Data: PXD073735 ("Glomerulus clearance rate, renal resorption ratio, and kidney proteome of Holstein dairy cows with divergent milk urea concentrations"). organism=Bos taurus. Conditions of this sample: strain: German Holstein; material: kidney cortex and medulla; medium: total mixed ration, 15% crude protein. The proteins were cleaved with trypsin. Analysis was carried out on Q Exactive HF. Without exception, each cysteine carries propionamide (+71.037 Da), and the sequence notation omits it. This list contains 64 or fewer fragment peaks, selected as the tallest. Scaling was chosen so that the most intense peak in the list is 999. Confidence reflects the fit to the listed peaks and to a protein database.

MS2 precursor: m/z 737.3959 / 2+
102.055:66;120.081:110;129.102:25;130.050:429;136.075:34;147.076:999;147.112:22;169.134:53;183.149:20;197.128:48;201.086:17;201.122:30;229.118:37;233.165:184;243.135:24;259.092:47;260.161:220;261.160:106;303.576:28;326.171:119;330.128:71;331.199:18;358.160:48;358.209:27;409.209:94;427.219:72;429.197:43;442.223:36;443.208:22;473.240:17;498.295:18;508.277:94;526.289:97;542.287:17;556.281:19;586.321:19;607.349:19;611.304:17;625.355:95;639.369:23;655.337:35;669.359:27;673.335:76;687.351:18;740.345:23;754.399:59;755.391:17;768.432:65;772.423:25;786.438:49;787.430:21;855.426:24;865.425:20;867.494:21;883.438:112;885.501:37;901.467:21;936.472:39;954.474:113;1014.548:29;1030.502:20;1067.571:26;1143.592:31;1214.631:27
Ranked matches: {"IFPVETVVEEAIQ": "very strong"}
Elemental formula: C68H108N14O22 | Theoretical neutral mass: 1472.7763 Da | Precursor error: +0.7 ppm | Bond coverage: 9 of 12 | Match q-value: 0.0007 | Observed mass: 1472.777 Da | Termini: one end was not made by the enzyme | Order not fixed by the main ion series: I1-F2, V4-E5, T6-V7
Assigned peaks: 147.076 = y1+ | 260.161 = y2+ | 331.199 = y3+ | 261.160 = b2+ | 358.209 = b3+ | 586.321 = b5+ | 786.438 = b7+ | 885.501 = b8+ | 1014.548 = b9+ | 1143.592 = b10+ | 1214.631 = b11+ | 130.050 = y1-NH3+ | 243.135 = y2-NH3+ | 443.208 = y4-NH3+ | 669.359 = b6-H2O+ | 768.432 = b7-H2O+ | 867.494 = b8-H2O+ | 233.165 = a2+ | 169.134 = int(PV-CO) | 197.128 = int(PV) | 201.086 = int(EA) | 201.122 = int(TV) | 229.118 = int(VE) | 259.092 = int(EE) | 326.171 = int(PVE) | 330.128 = int(EEA) | 358.160 = int(VEE) | 427.219 = int(PVET) | 429.197 = int(VEEA) | 473.240 = int(FPVE) | 526.289 = int(PVETV) | 625.355 = int(PVETVV) | 102.055 = immonium E | 120.081 = immonium F